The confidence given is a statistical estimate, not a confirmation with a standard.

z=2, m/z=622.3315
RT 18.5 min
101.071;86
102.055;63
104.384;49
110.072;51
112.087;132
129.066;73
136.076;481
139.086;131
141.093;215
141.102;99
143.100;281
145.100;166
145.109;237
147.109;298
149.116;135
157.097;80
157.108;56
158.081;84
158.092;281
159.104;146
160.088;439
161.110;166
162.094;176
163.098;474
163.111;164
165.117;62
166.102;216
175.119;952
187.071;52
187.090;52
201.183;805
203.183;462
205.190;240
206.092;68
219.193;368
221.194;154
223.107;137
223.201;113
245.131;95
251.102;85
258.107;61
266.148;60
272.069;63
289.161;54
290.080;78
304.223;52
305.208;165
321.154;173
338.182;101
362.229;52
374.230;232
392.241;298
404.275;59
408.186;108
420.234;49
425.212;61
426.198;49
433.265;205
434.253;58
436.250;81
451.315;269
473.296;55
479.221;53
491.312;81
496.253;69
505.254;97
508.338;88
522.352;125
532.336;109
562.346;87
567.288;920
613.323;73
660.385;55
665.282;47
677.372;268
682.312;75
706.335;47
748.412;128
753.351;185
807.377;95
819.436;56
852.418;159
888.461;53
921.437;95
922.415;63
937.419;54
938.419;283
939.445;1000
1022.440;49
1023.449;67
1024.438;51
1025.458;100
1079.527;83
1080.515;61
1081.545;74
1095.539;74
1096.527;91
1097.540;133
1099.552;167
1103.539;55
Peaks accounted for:
mz,ion
175.119,y1 +R
338.182,y2 +Y
425.212,y3 +S
496.253,y4 +A
567.288,y5 +A
682.312,y6 +D
753.351,y7 +A
852.418,y8 +V
392.241,b1 +(itraq8)-S
491.312,b2 +V
562.346,b3 +A
677.372,b4 +D
748.412,b5 +A
819.436,b6 +A
157.108,y1-H2O
158.092,y1-NH3
321.154,y2-NH3
408.186,y3-NH3
479.221,y4-NH3
665.282,y6-NH3
473.296,b2-H2O
888.461,b7-H2O
613.323,p-H2O^2
258.107,internal-ADA
112.087,immonium R-NH3
136.076,immonium Y
First choice: (itraq8)-SVADAASYR (99%)
Modifications: an iTRAQ 8-plex tag on the N-terminus
Elemental formula: C46[13C]7H86N15[15N]O18
Calculated mass: 1242.6511 Da
Precursor mass error: -2.1 ppm
Explained intensity: 31%
Bonds covered: 8 of 8
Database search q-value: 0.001
Protein's organism: Microcystis aeruginosa
Observed mass: 1242.648 Da
Stretches of unproven order: none

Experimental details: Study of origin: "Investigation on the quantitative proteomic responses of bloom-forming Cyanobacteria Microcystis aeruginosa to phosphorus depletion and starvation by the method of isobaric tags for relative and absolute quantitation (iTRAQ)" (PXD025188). Sample organism: Microcystis aeruginosa. Conditions of this sample: strain: FACHB-905; material: cells; medium: BG-11 with varied phosphorus; time: 7 days; mixed conditions: phosphorus 5.4 mg/L (2 replicates), 0.054 mg/L (3 replicates), 0 mg/L (3 replicates); fraction: SCX fraction 6. enzyme=trypsin. Fragmentation: HCD; instrument: Q Exactive HF.